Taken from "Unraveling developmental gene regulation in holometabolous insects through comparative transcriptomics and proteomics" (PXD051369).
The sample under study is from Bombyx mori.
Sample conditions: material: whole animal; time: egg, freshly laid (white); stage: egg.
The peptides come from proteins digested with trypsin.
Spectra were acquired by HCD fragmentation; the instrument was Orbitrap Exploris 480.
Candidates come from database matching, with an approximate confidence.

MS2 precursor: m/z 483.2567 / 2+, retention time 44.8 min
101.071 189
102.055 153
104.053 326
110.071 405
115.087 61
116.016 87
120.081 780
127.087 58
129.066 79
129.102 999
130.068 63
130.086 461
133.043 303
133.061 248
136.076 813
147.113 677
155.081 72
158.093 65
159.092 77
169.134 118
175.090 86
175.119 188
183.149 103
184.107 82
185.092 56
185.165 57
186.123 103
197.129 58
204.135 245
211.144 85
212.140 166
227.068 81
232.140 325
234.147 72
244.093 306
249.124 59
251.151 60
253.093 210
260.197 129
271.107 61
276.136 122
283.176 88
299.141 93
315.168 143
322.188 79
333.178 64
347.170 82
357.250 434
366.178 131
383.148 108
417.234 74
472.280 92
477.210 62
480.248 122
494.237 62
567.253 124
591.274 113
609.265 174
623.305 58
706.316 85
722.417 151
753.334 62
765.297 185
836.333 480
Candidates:
1) DQLHDPLK 99%
Molecular formula: C42H68N12O14
Calculated monoisotopic mass: 964.4978 Da
Mass error: +1.1 ppm
Explained intensity: 38%
Peak labels: 129.102 y1-H2O, 147.113 y1, 130.086 y1-NH3, 357.250 y3, 110.071 imm H, 244.093 b2, 101.071 imm Q, 609.265 b5, 722.417 y6, 366.178 int LHD, 260.197 y2, 472.280 y4, 706.316 b6, 227.068 b2-NH3, 417.234 y7-NH3(2+), 477.210 b4-NH3, 494.237 b4